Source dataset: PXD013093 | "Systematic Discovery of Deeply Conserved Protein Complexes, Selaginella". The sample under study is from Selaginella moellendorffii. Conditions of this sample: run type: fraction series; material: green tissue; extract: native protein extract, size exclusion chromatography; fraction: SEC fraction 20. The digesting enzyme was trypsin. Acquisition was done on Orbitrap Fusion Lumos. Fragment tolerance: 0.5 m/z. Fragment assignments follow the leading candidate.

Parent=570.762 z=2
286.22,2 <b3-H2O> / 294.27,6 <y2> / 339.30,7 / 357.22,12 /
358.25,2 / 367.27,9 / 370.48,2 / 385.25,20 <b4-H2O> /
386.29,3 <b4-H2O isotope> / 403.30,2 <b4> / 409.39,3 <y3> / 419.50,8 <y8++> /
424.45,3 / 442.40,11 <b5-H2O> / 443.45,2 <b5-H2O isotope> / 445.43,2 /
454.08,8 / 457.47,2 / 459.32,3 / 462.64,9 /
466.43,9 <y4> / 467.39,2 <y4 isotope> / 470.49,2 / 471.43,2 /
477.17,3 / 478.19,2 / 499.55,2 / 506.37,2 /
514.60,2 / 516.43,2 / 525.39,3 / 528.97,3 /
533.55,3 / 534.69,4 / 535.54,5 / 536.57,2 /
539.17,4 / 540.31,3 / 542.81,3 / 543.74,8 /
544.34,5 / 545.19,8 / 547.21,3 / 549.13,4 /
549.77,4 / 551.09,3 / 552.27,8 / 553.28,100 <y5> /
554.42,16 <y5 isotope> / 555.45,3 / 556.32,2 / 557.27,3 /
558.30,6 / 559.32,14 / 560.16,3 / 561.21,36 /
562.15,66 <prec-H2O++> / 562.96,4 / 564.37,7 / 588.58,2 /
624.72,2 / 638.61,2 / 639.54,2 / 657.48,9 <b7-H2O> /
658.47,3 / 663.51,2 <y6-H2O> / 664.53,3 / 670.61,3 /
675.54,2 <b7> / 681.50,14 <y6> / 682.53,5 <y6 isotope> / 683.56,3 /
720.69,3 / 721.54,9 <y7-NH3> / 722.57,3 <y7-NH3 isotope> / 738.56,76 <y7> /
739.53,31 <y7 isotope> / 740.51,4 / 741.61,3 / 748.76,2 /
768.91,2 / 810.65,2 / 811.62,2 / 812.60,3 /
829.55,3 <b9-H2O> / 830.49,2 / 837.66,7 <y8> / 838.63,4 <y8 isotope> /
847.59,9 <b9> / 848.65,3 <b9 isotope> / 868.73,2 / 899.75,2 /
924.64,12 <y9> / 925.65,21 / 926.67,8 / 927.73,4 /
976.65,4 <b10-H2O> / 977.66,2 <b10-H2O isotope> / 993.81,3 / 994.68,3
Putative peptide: ESSVGQSGDFK
Probability correct: 0.99
Elemental formula: C47H73N13O20; Calculated mass: 1139.5095 Da; Intensity explained: 59%; Bond coverage: 8 of 10; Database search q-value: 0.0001; Measured neutral mass: 1139.509 Da